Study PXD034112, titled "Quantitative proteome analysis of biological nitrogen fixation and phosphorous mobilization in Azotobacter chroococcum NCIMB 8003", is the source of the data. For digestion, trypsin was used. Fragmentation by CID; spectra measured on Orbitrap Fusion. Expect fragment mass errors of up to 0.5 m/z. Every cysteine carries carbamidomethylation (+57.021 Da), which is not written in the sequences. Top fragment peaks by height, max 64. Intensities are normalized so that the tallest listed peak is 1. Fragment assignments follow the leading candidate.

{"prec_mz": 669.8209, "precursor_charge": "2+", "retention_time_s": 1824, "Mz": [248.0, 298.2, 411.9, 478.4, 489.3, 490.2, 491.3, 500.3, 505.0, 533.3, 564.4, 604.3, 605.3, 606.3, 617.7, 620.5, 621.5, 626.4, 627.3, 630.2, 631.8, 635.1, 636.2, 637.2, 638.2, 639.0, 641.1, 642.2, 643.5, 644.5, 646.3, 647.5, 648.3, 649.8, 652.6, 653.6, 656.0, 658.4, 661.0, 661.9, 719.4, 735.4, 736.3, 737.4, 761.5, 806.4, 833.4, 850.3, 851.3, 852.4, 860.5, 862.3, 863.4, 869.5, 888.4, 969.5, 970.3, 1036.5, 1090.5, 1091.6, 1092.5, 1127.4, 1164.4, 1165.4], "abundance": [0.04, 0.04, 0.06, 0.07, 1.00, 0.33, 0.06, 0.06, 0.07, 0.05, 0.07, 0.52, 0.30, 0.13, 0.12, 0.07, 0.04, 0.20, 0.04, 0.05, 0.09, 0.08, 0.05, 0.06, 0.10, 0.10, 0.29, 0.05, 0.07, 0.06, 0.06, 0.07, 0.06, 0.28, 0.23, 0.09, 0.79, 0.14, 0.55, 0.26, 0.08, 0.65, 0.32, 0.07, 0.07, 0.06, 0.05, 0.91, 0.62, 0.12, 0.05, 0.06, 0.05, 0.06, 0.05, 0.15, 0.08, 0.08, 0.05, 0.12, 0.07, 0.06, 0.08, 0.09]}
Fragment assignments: y3 = 489.3, y3 iso1 = 490.2, b5 = 533.3, y4 = 604.3, precursor-H2O(2+) = 661.0, y5 = 719.4, b7 = 735.4, b7 iso1 = 736.3, y6 = 806.4, b8-NH3 = 833.4, b8 = 850.3, b8 iso1 = 851.3, y7 = 969.5, y7 iso1 = 970.3, b9 = 1036.5, b10 = 1164.4
Candidate: VGGRYSDDWQR (99%)
PTMs: none
Monoisotopic mass: 1337.6113 Da
Precursor error: +11.9 ppm
Matched intensity: 51%
Bonds covered: 7 of 10
Measured neutral mass: 1337.627 Da